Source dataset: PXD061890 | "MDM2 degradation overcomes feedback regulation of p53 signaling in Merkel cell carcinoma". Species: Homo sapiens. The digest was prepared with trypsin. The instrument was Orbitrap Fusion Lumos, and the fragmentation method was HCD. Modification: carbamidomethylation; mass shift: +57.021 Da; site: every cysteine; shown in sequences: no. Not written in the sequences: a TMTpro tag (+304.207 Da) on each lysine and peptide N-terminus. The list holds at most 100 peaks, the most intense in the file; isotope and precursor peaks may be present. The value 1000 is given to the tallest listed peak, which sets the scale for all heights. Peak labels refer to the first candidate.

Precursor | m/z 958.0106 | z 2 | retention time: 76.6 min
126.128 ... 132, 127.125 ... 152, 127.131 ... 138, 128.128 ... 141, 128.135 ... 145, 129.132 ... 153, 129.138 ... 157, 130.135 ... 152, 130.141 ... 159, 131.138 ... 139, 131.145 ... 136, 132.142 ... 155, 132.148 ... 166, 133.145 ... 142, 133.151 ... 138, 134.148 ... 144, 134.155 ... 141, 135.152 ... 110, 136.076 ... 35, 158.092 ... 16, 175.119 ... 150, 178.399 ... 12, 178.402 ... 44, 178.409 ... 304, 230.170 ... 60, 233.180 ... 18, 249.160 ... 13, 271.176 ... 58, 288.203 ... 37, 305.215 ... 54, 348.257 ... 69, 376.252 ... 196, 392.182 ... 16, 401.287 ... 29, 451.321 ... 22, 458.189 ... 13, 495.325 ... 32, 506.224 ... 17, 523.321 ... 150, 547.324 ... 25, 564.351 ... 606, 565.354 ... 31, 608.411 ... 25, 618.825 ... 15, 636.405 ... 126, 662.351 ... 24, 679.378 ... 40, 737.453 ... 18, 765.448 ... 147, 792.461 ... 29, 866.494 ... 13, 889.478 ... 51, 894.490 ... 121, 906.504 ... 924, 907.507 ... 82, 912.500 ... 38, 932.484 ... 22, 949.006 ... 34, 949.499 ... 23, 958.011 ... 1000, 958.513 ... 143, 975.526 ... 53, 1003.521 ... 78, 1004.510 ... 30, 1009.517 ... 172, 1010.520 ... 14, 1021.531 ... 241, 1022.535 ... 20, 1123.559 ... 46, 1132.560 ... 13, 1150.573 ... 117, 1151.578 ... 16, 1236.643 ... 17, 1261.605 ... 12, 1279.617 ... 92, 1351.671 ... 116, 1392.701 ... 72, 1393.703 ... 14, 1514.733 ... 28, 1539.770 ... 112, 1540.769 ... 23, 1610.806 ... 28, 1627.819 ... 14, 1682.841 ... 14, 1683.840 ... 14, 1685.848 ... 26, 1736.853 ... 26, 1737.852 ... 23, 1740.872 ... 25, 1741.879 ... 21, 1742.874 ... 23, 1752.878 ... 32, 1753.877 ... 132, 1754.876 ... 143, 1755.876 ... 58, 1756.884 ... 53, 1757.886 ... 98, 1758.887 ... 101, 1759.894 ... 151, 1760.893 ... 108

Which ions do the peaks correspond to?
175.119 [y1 +R], 288.203 [y2 +I], 401.287 [y3 +I], 564.351 [y4 +Y], 679.378 [y5 +D], 792.461 [y6 +L], 906.504 [y7 +N], 1021.531 [y8 +N[Deamidated]], 1150.573 [y9 +E], 1279.617 [y10 +E], 1392.701 [y11 +L], 1539.770 [y12 +F], 376.252 [b1 +A], 523.321 [b2 +F], 636.405 [b3 +L], 765.448 [b4 +E], 894.490 [b5 +E], 1009.517 [b6 +N[Deamidated]], 1123.559 [b7 +N], 1236.643 [b8 +L], 1351.671 [b9 +D], 1514.733 [b10 +Y], 1627.819 [b11 +I], 158.092 [y1-NH3], 271.176 [y2-NH3], 547.324 [y4-NH3], 662.351 [y5-NH3], 889.478 [y7-NH3], 1003.521 [y8-H2O], 1004.510 [y8-NH3], 1132.560 [y9-H2O], 1261.605 [y10-H2O], 348.257 [a1], 495.325 [a2], 608.411 [a3], 737.453 [a4], 866.494 [a5], 949.006 [precursor-H2O 2+], 958.011 [precursor 2+], 392.182 [internal LDY], 458.189 [internal N[Deamidated]NLD], 506.224 [internal NLDY], 136.076 [Imm-Y], 305.215 [tag ion], 126.128 [reporter ion], 127.125 [reporter ion], 127.131 [reporter ion], 128.128 [reporter ion], 128.135 [reporter ion], 129.132 [reporter ion], 129.138 [reporter ion], 130.135 [reporter ion], 130.141 [reporter ion], 131.138 [reporter ion], 131.145 [reporter ion], 132.142 [reporter ion], 132.148 [reporter ion], 133.145 [reporter ion], 133.151 [reporter ion], 134.148 [reporter ion], 134.155 [reporter ion], 135.152 [reporter ion], 565.354 [y4 isotope], 907.507 [y7 isotope], 958.513 [precursor 2+ isotope], 1010.520 [b6 isotope], 1022.535 [y8 isotope], 1151.578 [y9 isotope], 1393.703 [y11 isotope], 1540.769 [y12 isotope]

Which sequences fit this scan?
AFLEEN[Deamidated]NLDYIIR
How sure: 0.99

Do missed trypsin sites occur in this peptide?
No.

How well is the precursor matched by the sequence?
That is an error of +0.4 ppm, since the calculated m/z is 958.0102.

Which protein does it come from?
Serine/threonine-protein phosphatase 5 (PPP5C, P53041), residues 413 to 425.